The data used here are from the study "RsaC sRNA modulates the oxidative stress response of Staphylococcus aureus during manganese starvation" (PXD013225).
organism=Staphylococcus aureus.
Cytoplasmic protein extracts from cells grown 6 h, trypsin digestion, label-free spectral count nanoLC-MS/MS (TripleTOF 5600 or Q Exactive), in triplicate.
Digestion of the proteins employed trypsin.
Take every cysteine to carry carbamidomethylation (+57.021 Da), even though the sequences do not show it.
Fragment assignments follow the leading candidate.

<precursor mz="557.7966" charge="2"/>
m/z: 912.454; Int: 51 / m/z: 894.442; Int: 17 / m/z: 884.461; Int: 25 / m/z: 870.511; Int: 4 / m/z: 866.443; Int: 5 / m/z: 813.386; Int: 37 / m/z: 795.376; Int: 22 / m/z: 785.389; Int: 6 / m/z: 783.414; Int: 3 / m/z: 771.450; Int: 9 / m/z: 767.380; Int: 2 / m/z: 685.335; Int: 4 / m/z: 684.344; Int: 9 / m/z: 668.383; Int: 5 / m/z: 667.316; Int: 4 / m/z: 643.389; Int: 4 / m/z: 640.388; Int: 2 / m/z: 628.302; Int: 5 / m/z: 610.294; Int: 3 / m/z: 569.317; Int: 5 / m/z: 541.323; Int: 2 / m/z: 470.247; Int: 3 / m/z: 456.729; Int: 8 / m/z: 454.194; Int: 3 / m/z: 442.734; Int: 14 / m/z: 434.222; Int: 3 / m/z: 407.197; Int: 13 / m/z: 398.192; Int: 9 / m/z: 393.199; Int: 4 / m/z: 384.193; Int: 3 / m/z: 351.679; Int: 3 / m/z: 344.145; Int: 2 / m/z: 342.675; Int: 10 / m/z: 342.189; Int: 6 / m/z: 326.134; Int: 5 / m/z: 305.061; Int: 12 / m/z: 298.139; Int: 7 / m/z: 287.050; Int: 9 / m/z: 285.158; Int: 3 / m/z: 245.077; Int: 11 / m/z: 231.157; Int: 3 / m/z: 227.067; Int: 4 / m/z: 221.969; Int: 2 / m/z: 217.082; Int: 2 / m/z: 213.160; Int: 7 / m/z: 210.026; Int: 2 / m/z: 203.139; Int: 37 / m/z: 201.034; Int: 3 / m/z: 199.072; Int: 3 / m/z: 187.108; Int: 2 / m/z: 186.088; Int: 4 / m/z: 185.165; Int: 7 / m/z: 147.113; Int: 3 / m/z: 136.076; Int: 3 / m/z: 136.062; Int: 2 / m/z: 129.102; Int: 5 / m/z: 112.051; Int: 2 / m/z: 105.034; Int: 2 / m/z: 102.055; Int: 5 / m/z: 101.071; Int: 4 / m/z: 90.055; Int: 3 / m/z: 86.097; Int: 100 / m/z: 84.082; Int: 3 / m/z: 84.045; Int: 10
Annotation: 90.055 [y1 +A], 203.139 [y2 +L], 643.389 [y6], 771.450 [y7 +Q], 870.511 [y8 +V], 245.077 [b2 +ED], 344.145 [b3 +V], 628.302 [b5 +QR], 685.335 [b6 +G], 813.386 [b7 +Q], 407.197 [b7^2], 912.454 [b8 +V], 456.729 [b8^2], 227.067 [b2-18], 326.134 [b3-18], 454.194 [b4-18], 610.294 [b5-18], 667.316 [b6-18], 795.376 [b7-18], 398.192 [b7-18^2], 894.442 [b8-18], 102.055 [a1], 217.082 [a2], 785.389 [a7], 884.461 [a8], 185.165 [int VL-28], 186.088 [int GQ], 213.160 [int VL], 285.158 [int GQV], 342.189 [int QRG], 470.247 [int QRGQ], 84.045 [imm E-18], 86.097 [imm L/I], 101.071 [imm Q]
First choice: EDVQRGQVLA - almost certain
Mass error: +0.7 ppm
Explained intensity: 77%
Bond coverage: 8 of 9
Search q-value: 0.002
Source protein: Elongation factor Tu (tuf, P64028)
Protein positions: 285-294
Organism: Staphylococcus aureus
Peptide ends: one end was not made by the enzyme
Stretches of unproven order: E1-D2